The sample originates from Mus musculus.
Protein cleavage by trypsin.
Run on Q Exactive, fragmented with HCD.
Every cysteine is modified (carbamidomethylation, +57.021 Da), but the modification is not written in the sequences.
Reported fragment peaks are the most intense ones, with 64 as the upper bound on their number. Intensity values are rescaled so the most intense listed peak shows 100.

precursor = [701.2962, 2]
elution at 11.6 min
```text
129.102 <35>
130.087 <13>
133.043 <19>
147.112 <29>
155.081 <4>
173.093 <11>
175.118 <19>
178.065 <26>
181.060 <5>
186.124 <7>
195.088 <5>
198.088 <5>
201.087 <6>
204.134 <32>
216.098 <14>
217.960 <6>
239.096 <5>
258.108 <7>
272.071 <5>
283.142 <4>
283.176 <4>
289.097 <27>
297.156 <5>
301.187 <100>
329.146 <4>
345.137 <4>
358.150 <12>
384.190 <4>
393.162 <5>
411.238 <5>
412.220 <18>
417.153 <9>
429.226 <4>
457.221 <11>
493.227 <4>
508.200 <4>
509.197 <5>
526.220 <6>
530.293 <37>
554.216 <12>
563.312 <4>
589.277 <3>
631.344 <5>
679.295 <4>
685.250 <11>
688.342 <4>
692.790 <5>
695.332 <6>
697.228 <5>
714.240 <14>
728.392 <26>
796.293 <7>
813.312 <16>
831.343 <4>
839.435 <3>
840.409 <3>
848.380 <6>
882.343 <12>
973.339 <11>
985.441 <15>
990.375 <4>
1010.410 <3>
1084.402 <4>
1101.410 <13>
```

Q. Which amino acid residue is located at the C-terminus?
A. K, that is, lysine.

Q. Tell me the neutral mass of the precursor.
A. It comes to 1400.578 Da, via (m/z − 1.00728) × 2.

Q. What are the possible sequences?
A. {"CQQHCVCQPGK": 0.99}

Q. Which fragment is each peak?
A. 301.187 y3 | 129.102 y1-H2O | 204.134 y2 | 147.112 y1 | 289.097 b2 | 133.043 a1 | 412.220 y4-NH3 | 813.312 b6 | 985.441 y8 | 714.240 b5 | 1101.410 b8 | 130.087 y1-NH3 | 554.216 b4 | 973.339 b7 | 417.153 b3 | 186.124 y2-H2O | 796.293 b6-NH3 | 526.220 a4 | 848.380 y7 | 411.238 y4-H2O | 692.790 parent-NH3(2+) | 272.071 b2-NH3 | 697.228 b5-NH3 | 688.342 y6 | 831.343 y7-NH3 | 493.227 y8(2+) | 155.081 internal PG | 283.142 internal QPG | 283.176 y3-H2O | 589.277 y5

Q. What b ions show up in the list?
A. b2, b3, b4, b5, b6, b7 and b8.

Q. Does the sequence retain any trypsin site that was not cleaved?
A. Count: 0.